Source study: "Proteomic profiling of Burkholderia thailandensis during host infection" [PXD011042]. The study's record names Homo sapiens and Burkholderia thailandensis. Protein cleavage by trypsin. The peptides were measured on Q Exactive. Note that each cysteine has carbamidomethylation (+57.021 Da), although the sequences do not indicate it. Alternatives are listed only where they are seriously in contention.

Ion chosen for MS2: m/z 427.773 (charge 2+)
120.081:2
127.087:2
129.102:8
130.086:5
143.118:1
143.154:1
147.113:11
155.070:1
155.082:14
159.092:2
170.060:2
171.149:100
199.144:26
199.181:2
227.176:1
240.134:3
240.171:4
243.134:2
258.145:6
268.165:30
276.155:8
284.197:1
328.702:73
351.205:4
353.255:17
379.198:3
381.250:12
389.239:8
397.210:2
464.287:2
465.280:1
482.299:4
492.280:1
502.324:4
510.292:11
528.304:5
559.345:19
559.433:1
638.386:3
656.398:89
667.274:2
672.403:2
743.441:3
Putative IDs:
  VVPGLIEK (prob. 0.99)
PTMs: none | Matched intensity: 87% | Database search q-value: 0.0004 | Source protein: Large ribosomal subunit protein uL5 (rplE, Q2SU39) | Residues: 12-19 | Taxon: Burkholderia thailandensis | Order not fixed by the main ion series: none
Annotated peaks:
y1+ 147.113
y2+ 276.155
y3+ 389.239
y4+ 502.324
y5+ 559.345
y6+ 656.398
y6++ 328.702
b2+ 199.144
y1-H2O+ 129.102
y1-NH3+ 130.086
y2-H2O+ 258.145
y6-H2O+ 638.386
a2+ 171.149
PG-CO internal 127.087
PG internal 155.082
LI-CO internal 199.181
LI internal 227.176
IE internal 243.134
PGL internal 268.165
GLI internal 284.197
PGLI internal 381.250
PGLIE internal 510.292